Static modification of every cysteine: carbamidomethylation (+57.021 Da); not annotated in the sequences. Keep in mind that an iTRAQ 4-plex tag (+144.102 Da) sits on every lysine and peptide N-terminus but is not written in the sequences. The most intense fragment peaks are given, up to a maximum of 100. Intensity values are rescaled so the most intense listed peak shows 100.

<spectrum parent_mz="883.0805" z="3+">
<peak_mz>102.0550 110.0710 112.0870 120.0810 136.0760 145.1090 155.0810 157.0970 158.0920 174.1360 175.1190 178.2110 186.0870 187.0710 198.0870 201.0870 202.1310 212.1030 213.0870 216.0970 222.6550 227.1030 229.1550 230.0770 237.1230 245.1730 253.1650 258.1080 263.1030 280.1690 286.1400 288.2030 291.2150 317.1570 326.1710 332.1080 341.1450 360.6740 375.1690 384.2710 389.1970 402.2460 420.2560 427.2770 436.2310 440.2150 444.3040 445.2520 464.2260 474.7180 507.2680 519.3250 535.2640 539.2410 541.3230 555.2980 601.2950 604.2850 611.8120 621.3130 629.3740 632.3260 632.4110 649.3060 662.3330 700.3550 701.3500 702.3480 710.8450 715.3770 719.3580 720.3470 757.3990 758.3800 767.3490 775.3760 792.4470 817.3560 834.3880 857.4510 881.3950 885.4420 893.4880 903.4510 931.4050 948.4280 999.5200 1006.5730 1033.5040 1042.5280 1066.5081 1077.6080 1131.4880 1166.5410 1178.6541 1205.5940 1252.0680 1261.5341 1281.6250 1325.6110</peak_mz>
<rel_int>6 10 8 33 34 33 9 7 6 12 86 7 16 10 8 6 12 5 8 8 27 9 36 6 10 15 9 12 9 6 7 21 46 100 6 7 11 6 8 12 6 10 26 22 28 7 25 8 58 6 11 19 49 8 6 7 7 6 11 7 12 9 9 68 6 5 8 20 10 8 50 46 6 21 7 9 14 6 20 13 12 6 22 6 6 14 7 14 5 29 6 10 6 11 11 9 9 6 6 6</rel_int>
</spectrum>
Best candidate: GDFANANNFDNTYGQVSEDLRR
P(correct): 99%
Mods: only the fixed ones
Precursor error: +0.6 ppm
Matched intensity: 60%
Bonds covered: 14 of 21
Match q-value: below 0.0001
Protein: Fibrinogen alpha chain (Fga, E9PV24)
Location: 116-137
Measured neutral mass: 2646.220 Da
Order not fixed by the main ion series: F9-D10, Y13-E18, L20-R21
Annotated peaks: 102.0550 imm(E), 112.0870 imm(R-NH3), 120.0810 imm(F), 136.0760 imm(Y), 145.1090 tag ion, 158.0920 y1-NH3, 174.1360 a1, 175.1190 y1, 186.0870 int(AN), 198.0870 int(NT-H2O), 202.1310 b1, 216.0970 int(NT), 222.6550 y3 2+, 230.0770 int(DN), 263.1030 int(DF), 280.1690 y4 2+, 317.1570 b2, 332.1080 int(SED), 427.2770 y3-NH3, 436.2310 a3, 444.3040 y3, 464.2260 b3, 507.2680 a4, 535.2640 b4, 541.3230 y4-H2O, 611.8120 y10 2+, 621.3130 a5, 649.3060 b5, 662.3330 y11 2+, 710.8450 y12-NH3 2+, 719.3580 y12 2+, 720.3470 b6, 757.3990 y6-H2O, 758.3800 y6-NH3, 817.3560 b7-NH3, 834.3880 b7, 857.4510 y7-NH3, 931.4050 b8-NH3, 948.4280 b8, 1042.5280 y9-NH3, 1205.5940 y10-NH3

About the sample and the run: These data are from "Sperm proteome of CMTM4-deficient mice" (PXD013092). This sample is of Mus musculus origin. Conditions of this sample: material: sperm; itraq mix: Cmtm4 knockout and wild type. Cleavage enzyme: trypsin. Spectra from Q Exactive.